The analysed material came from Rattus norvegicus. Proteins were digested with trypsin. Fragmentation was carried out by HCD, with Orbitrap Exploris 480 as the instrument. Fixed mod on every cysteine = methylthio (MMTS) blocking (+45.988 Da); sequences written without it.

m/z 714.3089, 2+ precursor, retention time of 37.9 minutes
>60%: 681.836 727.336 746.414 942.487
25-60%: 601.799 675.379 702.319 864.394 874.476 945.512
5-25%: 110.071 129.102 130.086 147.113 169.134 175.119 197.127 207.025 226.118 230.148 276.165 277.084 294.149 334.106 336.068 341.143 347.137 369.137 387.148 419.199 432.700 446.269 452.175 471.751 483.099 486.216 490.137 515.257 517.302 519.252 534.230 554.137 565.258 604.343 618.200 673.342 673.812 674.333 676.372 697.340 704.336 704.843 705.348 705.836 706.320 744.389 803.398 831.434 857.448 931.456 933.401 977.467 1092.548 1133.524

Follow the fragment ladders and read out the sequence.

The 2+ precursor at m/z 714.3089 corresponds to a neutral mass of 1426.603 Da.

Reading the y ions from the C-terminus, with water plus a proton (19.018) as the start:
y1 175.119: +156.101 = R
y2 276.165: +101.046 = T
y4 446.269: +170.104 = a gap that could be A + V, or G + L/I
y5 517.302: +71.033 = A
y6 604.343: +87.041 = S
y7 675.379: +71.036 = A
y8 746.414: +71.035 = A
y9 874.476: +128.062 = Q
y10 945.512: +71.036 = A
y11 1092.548: +147.036 = M(+15.99)
MH+ minus the last y ion: 335.06 = a gap that could be C(+45.99) + W

b ladder as read from the N-terminus, with a proton (1.007) as the base:
b2 207.025: +206.018 = a gap that could be C(+45.99) + G
b3 336.068: +129.043 = E
b4 483.099: +147.031 = M(+15.99)
b5 554.137: +71.038 = A

These steps get as far as [206.018 Da]EM(+15.99)AQAASA[170.104 Da]TR, leaving the gaps open.

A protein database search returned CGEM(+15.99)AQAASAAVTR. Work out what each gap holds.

206.018 Da is C(+45.99)G, whose residues add up to 206.018.
170.104 Da is AV, whose residues add up to 170.106.
Whole peptide: calculated 1426.600 Da, measured 1426.603.

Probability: 99%
Peak assignments: 746.41 y8 | 874.48 y9 | 675.38 y7 | 945.51 y10 | 604.34 y6 | 175.12 y1 | 336.07 b3 | 483.10 b4 | 554.14 b5 | 446.27 y4 | 276.17 y2 | 517.30 y5 | 1092.55 y11 | 857.45 y9-NH3 | 207.03 b2 | 334.11 internal GEM(+15.99) | 618.20 b6-CH4SO | 347.14 internal M(+15.99)AQ